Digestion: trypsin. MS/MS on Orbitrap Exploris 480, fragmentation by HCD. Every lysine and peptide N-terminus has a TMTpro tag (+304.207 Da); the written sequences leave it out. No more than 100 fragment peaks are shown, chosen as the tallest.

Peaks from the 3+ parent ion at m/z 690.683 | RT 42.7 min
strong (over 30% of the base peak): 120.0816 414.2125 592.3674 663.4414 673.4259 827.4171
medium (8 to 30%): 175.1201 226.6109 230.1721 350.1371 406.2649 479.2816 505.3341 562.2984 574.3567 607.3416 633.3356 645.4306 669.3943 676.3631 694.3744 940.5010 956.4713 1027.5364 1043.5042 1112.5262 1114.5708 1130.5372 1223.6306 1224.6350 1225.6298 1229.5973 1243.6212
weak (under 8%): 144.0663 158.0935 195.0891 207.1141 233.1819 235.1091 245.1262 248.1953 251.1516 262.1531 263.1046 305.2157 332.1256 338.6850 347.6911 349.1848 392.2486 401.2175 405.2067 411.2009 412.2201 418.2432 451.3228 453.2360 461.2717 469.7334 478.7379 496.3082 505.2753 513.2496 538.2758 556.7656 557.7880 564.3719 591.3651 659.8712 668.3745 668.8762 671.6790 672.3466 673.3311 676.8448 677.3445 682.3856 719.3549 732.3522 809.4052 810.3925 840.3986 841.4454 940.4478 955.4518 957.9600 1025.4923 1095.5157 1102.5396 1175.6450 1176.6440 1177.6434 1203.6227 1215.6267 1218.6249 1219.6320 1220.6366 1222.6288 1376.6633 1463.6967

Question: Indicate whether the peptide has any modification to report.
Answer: Negative.

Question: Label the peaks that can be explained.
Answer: y1+ 175.1201, y2+ 262.1531, y4+ 418.2432, y5+ 505.2753, y6+ 562.2984, y7+ 633.3356, y9+ 827.4171, y9++ 414.2125, y10+ 940.5010, y11+ 1027.5364, y12+ 1114.5708, y12++ 557.7880, y13+ 1229.5973, y14+ 1376.6633, y15+ 1463.6967, y15++ 732.3522, b1+ 392.2486, b2+ 479.2816, b3+ 607.3416, b4+ 694.3744, b5+ 841.4454, b6+ 956.4713, b7+ 1043.5042, b8+ 1130.5372, b9+ 1243.6212, b11++ 719.3549, y1-NH3+ 158.0935, y2-NH3+ 245.1262, y4-NH3+ 401.2175, y8-H2O+ 672.3466, y8-NH3+ 673.3311, y9-H2O+ 809.4052, y9-NH3+ 810.3925, y9-H2O++ 405.2067, b2-H2O+ 461.2717, b4-H2O+ 676.3631, b4-NH3+ 677.3445, b7-H2O+ 1025.4923, b8-H2O+ 1112.5262, a8+ 1102.5396, a9+ 1215.6267, int(HG) 195.0891, int(SF-CO) 207.1141, int(SF) 235.1091, int(LH) 251.1516, int(FD) 263.1046, int(SFD-H2O) 332.1256, int(SFD) 350.1371, imm. F 120.0816, whole tag 305.2157

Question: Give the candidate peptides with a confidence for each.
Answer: SSQSFDSSLHGAGSGVSR
Reliability: almost certain, 99%
Competing matches: none found

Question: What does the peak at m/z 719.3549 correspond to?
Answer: m/z 719.3549 is assigned as b11++, that is, the first 11 residues (SSQSFDSSLHG), charge 2+.

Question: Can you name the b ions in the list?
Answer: b1, b2, b3, b4, b5, b6, b7, b8, b9 and b11.